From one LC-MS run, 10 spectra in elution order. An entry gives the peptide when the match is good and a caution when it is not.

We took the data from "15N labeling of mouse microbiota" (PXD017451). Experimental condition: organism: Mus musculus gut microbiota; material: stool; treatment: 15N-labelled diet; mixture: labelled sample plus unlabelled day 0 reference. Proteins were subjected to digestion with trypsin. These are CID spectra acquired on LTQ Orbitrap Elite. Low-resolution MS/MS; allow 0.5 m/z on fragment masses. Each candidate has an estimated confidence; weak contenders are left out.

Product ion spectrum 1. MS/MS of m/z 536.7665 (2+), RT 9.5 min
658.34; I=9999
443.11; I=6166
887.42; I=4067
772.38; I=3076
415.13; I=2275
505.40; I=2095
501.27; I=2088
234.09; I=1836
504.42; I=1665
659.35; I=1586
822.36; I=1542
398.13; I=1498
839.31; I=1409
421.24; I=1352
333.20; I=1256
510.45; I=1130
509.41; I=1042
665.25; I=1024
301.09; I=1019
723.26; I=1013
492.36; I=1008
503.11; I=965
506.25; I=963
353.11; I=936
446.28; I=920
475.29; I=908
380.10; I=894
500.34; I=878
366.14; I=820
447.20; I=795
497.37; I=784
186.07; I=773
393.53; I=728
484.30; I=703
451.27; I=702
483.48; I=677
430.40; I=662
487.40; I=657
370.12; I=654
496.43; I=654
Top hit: ANDNPDLVSK (confident, 99%)
Modifications: none
Calculated mass: 1071.5197 Da
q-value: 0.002
Termini: one end was not made by the enzyme
Assigned peaks: 186.07 = b2, 234.09 = y2, 301.09 = b3, 333.20 = y3, 398.13 = b4-NH3, 415.13 = b4, 446.28 = y4, 484.30 = a5, 492.36 = y9-H2O++, 501.27 = y9++, 658.34 = y6, 659.35 = y6 iso1, 723.26 = b7-NH3, 772.38 = y7, 822.36 = b8-NH3, 839.31 = b8, 887.42 = y8

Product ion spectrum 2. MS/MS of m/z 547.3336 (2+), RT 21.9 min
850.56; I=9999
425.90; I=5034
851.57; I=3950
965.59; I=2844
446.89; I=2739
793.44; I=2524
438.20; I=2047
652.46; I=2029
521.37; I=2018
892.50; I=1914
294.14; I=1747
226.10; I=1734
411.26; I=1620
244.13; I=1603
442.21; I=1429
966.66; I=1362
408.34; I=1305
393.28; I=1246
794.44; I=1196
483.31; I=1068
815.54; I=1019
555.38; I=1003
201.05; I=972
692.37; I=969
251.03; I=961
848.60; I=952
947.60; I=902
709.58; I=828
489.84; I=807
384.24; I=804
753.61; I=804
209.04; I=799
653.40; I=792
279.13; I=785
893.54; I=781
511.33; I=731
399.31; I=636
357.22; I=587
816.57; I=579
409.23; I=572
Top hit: KDPTIPPVVK (confident, 99%)
Modifications: none
Calculated mass: 1092.6543 Da
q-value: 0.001
Termini: one end was not made by the enzyme
Assigned peaks: 226.10 = b2-H2O, 244.13 = b2, 425.90 = y8++, 442.21 = b4, 483.31 = y9++, 521.37 = y5-H2O, 555.38 = b5, 652.46 = y6, 653.40 = y6 iso1, 753.61 = y7, 848.60 = b8, 850.56 = y8, 851.57 = y8 iso1, 947.60 = b9, 965.59 = y9, 966.66 = y9 iso1

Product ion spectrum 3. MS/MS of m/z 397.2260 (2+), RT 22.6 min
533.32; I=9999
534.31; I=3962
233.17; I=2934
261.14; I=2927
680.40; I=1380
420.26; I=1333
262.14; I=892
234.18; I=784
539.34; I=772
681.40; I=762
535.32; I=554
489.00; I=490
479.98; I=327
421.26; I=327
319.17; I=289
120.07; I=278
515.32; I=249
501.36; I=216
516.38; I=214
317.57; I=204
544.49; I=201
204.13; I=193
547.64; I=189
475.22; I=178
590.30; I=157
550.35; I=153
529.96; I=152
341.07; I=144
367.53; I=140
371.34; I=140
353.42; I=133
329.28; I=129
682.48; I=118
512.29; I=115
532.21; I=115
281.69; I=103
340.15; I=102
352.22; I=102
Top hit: IFITN[Deamidated]GK (confident, 99%)
Modifications: deamidation on N5
Calculated mass: 792.4382 Da
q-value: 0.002
Assigned peaks: 120.07 = F immonium, 233.17 = a2, 261.14 = b2, 319.17 = y3, 420.26 = y4, 421.26 = y4 iso1, 515.32 = y5-H2O, 533.32 = y5, 534.31 = y5 iso1, 680.40 = y6, 681.40 = y6 iso1

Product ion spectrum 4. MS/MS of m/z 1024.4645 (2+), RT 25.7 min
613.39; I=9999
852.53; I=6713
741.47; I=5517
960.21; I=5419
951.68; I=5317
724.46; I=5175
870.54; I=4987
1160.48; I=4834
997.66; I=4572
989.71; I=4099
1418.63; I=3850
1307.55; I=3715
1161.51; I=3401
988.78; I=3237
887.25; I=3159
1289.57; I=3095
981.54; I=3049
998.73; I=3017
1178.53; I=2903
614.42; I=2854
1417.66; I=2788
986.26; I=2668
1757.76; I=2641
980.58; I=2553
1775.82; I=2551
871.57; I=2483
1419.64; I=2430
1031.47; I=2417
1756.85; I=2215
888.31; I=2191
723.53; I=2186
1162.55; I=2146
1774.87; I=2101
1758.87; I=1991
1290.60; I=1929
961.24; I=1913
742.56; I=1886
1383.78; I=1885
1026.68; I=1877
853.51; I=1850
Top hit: EQQQEQQQEEQPLEVR + a sodium ion in place of a proton (+21.982 Da) (site open) (possible, 40%); else something else (possible, 60%)
Assigned peaks: 613.39 = y5, 614.42 = y5 iso1, 723.53 = y6-H2O, 724.46 = y6-NH3, 741.47 = y6, 742.56 = y6 iso1, 852.53 = y7-H2O, 870.54 = y7, 871.57 = y7 iso1, 1031.47 = b8-H2O, 1160.48 = b9-H2O, 1161.51 = b9-H2O iso1, 1178.53 = b9, 1289.57 = b10-H2O, 1290.60 = b10-H2O iso1, 1307.55 = b10, 1383.78 = y11, 1417.66 = b11-H2O, 1418.63 = b11-NH3, 1419.64 = b11-NH3 iso1, 1756.85 = b14-H2O, 1757.76 = b14-NH3, 1758.87 = b14-NH3 iso1, 1774.87 = b14, 1775.82 = b14 iso1

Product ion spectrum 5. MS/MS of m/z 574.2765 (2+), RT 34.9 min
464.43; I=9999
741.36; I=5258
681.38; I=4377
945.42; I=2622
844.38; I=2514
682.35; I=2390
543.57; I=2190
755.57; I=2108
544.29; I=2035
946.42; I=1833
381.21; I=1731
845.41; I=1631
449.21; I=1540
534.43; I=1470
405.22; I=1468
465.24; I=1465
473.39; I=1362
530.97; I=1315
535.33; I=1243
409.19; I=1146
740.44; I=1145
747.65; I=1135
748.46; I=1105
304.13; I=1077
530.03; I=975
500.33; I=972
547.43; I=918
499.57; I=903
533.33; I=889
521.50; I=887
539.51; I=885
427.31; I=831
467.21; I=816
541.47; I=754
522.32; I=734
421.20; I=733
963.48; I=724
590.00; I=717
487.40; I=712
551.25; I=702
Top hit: MATYIYTER (confident, 99%)
Modifications: none
Calculated mass: 1146.5379 Da
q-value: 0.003
Assigned peaks: 304.13 = b3 or y2, 405.22 = y3, 449.21 = b4-H2O, 464.43 = y7-H2O++, 467.21 = b4, 473.39 = y7++, 551.25 = y4-NH3, 681.38 = y5, 682.35 = y5 iso1, 844.38 = y6 or b7, 945.42 = y7, 946.42 = y7 iso1

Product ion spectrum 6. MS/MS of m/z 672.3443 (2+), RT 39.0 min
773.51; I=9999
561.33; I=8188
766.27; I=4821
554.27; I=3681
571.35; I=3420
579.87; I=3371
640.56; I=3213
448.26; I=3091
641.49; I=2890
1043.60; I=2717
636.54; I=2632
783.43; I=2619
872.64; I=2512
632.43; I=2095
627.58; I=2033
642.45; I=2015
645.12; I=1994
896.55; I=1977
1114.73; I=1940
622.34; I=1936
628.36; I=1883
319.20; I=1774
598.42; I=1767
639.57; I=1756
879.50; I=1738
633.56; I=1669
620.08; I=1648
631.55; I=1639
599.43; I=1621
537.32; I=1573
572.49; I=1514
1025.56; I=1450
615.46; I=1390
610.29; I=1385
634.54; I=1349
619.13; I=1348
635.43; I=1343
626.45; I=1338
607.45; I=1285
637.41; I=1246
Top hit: DNAGNVLVIEN[Deamidated]GK (likely, 75%); else something else (unlikely, 25%)
Assigned peaks: 319.20 = y3, 448.26 = y4, 554.27 = b6-NH3, 561.33 = y5, 571.35 = b6, 572.49 = b6 iso1, 773.51 = y7, 783.43 = b8, 872.64 = y8, 879.50 = b9-NH3, 896.55 = b9, 1025.56 = b10, 1043.60 = y10, 1114.73 = y11

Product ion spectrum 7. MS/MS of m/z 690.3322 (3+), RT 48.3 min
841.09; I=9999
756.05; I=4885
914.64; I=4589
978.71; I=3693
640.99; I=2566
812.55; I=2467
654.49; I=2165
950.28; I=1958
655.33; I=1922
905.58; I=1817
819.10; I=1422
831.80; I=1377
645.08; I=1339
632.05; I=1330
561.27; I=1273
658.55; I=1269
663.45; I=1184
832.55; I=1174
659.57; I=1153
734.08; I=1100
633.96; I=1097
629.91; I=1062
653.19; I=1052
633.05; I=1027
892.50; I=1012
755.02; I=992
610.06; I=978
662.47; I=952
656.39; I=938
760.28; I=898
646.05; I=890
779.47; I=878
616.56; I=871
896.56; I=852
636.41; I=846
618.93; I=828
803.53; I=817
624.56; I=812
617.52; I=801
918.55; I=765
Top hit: LGAFGLTEPGAGTDAQGQQTK and a sodium ion in place of a proton (+21.982 Da), position not fixed by the fragments (possible, 40%); else something else (possible, 60%)
Assigned peaks: 561.27 = y5, 629.91 = y13++, 755.02 = b16++, 756.05 = y15++, 760.28 = y7, 812.55 = y16++, 841.09 = y17++, 914.64 = y18++, 950.28 = y19++, 978.71 = y20++

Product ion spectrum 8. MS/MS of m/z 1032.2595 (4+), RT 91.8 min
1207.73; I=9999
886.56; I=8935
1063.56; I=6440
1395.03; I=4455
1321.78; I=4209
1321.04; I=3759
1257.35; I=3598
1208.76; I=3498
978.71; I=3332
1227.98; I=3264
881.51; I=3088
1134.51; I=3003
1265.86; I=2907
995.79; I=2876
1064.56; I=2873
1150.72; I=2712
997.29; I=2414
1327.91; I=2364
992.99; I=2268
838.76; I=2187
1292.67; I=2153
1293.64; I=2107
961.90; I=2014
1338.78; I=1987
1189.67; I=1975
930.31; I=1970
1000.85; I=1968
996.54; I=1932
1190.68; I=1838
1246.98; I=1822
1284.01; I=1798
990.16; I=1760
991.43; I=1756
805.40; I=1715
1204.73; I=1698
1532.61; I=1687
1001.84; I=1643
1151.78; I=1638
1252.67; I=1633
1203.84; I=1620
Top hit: DGVIQQVDTPQNLYDKPQNLFVAGFMGSPQMNFLDAK (probable, 90%)
Modifications: none
Calculated mass: 4124.9976 Da
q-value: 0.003
Assigned peaks: 1063.56 = y9, 1064.56 = y9 iso1, 1134.51 = b20++, 1150.72 = y10, 1151.78 = y10 iso1, 1189.67 = y11-H2O, 1207.73 = y11, 1208.76 = y11 iso1, 1257.35 = b22++, 1284.01 = b23-H2O++, 1292.67 = b23++, 1321.04 = b24++, 1338.78 = y12, 1395.03 = b25++, 1532.61 = b28++

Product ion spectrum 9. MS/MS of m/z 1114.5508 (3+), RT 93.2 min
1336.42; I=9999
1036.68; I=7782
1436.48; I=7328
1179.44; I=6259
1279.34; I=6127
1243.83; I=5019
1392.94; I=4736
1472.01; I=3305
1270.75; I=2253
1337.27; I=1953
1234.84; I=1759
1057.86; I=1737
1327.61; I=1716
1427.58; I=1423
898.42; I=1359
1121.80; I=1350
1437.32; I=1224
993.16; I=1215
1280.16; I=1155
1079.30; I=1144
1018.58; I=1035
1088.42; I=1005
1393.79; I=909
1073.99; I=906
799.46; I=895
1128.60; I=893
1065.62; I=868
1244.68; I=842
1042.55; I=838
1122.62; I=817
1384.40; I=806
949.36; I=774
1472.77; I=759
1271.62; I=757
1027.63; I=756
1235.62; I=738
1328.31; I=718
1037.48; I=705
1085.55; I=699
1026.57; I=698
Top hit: GLTQASLNAQDGISAVQTAEGALTEVHDM[Oxidation]LQ[Deamidated]R (unlikely, 35%); else GLTQASLNAQ[Deamidated]DGISAVQTAEGALTEVHDM[Oxidation]LQR (unlikely, 25%); else GLTQASLNAQDGISAVQ[Deamidated]TAEGALTEVHDM[Oxidation]LQR (unlikely, 15%); else something else (unlikely, 25%)
Assigned peaks for the first candidate: 898.42 = y7-NH3, 1026.57 = y8-H2O, 1036.68 = y19++, 1042.55 = b22++, 1057.86 = y30+++, 1128.60 = a12 or y9-NH3, 1179.44 = y22++, 1234.84 = y23-H2O++, 1243.83 = y23++, 1279.34 = y24++, 1336.42 = y25++, 1392.94 = y26++, 1427.58 = b15, 1436.48 = y27++, 1472.01 = y28++

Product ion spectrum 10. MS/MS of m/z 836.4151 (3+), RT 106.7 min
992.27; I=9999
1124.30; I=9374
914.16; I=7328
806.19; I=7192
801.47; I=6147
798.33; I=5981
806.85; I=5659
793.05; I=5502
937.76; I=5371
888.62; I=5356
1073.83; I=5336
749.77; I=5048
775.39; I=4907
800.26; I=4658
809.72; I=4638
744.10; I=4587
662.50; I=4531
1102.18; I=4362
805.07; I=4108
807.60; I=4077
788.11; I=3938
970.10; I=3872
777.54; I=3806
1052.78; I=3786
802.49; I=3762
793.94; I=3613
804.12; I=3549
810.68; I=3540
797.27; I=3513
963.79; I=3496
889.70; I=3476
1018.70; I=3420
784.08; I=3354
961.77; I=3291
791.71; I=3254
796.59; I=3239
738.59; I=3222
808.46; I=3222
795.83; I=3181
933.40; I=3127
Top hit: no reliable match